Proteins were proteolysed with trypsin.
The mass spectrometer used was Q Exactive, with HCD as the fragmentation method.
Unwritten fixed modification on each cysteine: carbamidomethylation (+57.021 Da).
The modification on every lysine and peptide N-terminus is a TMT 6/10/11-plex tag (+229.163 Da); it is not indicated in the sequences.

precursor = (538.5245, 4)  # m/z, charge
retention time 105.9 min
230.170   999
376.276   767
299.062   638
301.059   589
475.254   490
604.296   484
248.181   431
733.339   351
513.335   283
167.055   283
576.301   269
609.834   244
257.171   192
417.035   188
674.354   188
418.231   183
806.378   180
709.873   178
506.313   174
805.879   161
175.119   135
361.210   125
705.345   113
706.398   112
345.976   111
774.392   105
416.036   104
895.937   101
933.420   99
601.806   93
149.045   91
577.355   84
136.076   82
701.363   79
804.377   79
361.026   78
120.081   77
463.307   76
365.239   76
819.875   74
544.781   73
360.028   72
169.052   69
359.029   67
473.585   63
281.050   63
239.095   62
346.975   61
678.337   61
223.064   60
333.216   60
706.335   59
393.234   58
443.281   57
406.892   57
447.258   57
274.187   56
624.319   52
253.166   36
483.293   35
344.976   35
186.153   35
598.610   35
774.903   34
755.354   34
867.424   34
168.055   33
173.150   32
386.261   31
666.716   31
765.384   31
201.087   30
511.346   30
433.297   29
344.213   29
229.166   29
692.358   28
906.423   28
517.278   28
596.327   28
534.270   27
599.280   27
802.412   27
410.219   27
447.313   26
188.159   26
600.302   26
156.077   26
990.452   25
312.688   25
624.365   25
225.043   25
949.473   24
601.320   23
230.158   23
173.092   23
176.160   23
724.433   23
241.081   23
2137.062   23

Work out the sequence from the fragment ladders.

Converting the precursor at m/z 538.5245 (4+) to neutral mass gives 2150.069 Da.

y ladder, starting at 19.018 for water plus a proton, read from the C-terminus:
y1 376.276: +357.258 = K(+229.16)
y2 513.335: +137.059 = H
y4 802.412: +289.077 = a gap, perhaps C(+57.02) + E
y5 949.473: +147.061 = F
Whole peptide (MH+) minus the last y ion: 1201.60 = a stretch of undetermined residues

b ladder, starting at 1.007 for a proton, read from the N-terminus:
b1 361.210: +360.203 = M with the terminal +229.16
b2 418.231: +57.021 = G
b3 475.254: +57.023 = G
b4 604.296: +129.042 = E
b5 733.339: +129.043 = E
b6 804.377: +71.038 = A
b7 933.420: +129.043 = E

The complement of y 949.473 lies 269.19 from b 933.420: a gap, perhaps L/I + R

These singly charged ions give only part of the sequence: MGGEEAE[gap 269.19]F[gap 289.077]HK.

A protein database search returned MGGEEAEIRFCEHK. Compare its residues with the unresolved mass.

- IR: calculated 269.185, observed 269.19
- C[+57.0215]E: calculated 289.073, observed 289.077
The whole peptide comes to 2150.065 Da, against 2150.069 measured.

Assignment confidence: 0.99
Assignments: 120.08 (immonium F) | 173.09 (int. EA-CO) | 201.09 (int. EA) | 230.17 (whole tag) | 257.17 (y2++) | 312.69 (y3-H2O++) | 333.22 (a1) | 361.21 (b1) | 376.28 (y1) | 406.89 (y7+++) | 418.23 (b2) | 447.26 (a3) | 473.59 (y9+++) | 475.25 (b3) | 513.34 (y2) | 534.27 (precursor-NH3++++) | 544.78 (y6-NH3++) | 576.30 (a4) | 601.32 (y7-NH3++) | 601.81 (b9++) | 604.30 (b4) | 609.83 (y7++) | 624.37 (y3-H2O) | 674.35 (y8++) | 701.36 (y9-NH3++) | 705.35 (a5) | 709.87 (y9++) | 733.34 (b5) | 755.35 (b11++) | 765.38 (y10-H2O++) | 774.39 (y10++) | 802.41 (y4) | 804.38 (b6) | 819.88 (b12++) | 867.42 (y12++) | 895.94 (y13++) | 933.42 (b7) | 949.47 (y5)